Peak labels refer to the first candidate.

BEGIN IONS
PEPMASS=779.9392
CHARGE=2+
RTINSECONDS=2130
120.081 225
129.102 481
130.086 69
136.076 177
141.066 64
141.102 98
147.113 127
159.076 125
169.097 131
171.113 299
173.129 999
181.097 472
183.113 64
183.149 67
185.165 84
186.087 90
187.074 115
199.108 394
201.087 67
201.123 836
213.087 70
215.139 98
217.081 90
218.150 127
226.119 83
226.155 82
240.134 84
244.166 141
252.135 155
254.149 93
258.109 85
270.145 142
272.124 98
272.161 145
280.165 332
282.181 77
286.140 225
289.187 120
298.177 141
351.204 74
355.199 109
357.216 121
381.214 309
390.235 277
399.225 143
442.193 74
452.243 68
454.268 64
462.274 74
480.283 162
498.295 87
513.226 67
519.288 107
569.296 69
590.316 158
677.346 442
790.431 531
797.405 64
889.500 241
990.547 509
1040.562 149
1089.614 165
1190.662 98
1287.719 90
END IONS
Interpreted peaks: y1 +K at 147.113, y2 +A at 218.150, y3 +A at 289.187, y4 +T at 390.235, y6 +AE at 590.316, y7 +S at 677.346, y8 +I at 790.431, y9 +V at 889.500, y10 +T at 990.547, y11 +V at 1089.614, y12 +T at 1190.662, y13 +P at 1287.719, b2 +SI at 201.123, b3 +A at 272.161, y1-H2O at 129.102, y1-NH3 at 130.086, b2-H2O at 183.113, b3-H2O at 254.149, b4-H2O at 351.204, a2 at 173.129, a3 at 244.166, int. SA-H2O at 141.066, int. AP-CO at 141.102, int. SA at 159.076, int. AP at 169.097, int. PT-CO at 171.113, int. PT-H2O at 181.097, int. PT at 199.108, int. AE at 201.087, int. APT-H2O at 252.135, int. APT at 270.145, int. PTV-H2O at 280.165, int. IAP at 282.181, int. PTV at 298.177, int. PTVT at 399.225, int. PTVTV at 498.295
Suggested sequence: SIAPTVTVISAETAAK
Match confidence: confident, 99%
Modifications: none
Formula: C68H119N17O24
Calculated monoisotopic mass: 1557.8614 Da
Mass error: +1.6 ppm
Share of listed intensity explained: 73%
Bonds covered: 13 of 15
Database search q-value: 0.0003
Neutral mass: 1557.864 Da
Stretches of unproven order: S1-I2, A11-E12

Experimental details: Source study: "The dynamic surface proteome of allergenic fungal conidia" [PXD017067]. Recorded for this sample: organism: Alternaria alternata; material: resting conidia. The proteins underwent trypsin digestion. Mass spectrometer: Q Exactive.